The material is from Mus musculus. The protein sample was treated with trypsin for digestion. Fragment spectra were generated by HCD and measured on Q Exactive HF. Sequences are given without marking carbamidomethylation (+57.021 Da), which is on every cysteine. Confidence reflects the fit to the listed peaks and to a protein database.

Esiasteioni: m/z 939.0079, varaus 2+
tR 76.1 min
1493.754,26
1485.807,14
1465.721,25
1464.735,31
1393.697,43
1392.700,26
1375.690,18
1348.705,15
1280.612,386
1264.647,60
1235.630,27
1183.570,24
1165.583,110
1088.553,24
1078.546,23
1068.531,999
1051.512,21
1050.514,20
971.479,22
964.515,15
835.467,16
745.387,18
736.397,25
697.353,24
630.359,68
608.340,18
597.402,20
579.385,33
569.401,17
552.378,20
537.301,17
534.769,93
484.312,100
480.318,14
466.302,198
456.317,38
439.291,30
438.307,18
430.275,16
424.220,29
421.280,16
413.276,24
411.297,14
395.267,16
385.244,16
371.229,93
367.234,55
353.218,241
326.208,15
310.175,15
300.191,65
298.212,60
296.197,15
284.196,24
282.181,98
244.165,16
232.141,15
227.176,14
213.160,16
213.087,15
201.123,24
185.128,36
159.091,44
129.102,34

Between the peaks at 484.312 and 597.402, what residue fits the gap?
The gap is 113.090, which matches leucine or isoleucine (L/I), residue mass 113.084.

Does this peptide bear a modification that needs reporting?
No, there is none to report.

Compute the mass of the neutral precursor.
With 1.00728 as the proton mass, (m/z − 1.00728) × 2 = 1876.001 Da.

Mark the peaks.
  232.141 y2
  430.275 y4
  630.359 y6
  745.387 y7
  971.479 y9
  1068.531 y10
  534.769 y10(2+)
  1183.570 y11
  1280.612 y12
  1393.697 y13
  697.353 y13(2+)
  1464.735 y14
  201.123 b2
  300.191 b3
  413.276 b4
  484.312 b5
  597.402 b6
  1050.514 y10-H2O
  1051.512 y10-NH3
  1375.690 y13-H2O
  282.181 b3-H2O
  395.267 b4-H2O
  466.302 b5-H2O
  579.385 b6-H2O
  456.317 a5
  569.401 a6
  185.128 internal LA
  213.087 internal PD
  213.160 internal VL
  284.196 internal VLA
  298.212 internal LAL
  371.229 internal SVLA

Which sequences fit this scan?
{"LSVLALPDPPEDAEVVGR": "near certain"}

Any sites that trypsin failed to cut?
Missed sites: 0.

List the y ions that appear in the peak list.
y2, y4, y6, y7, y9, y10, y11, y12, y13 and y14.

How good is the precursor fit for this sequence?
The calculated m/z is 939.0044, so the error is +3.8 ppm.

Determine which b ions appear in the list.
b2, b3, b4, b5 and b6.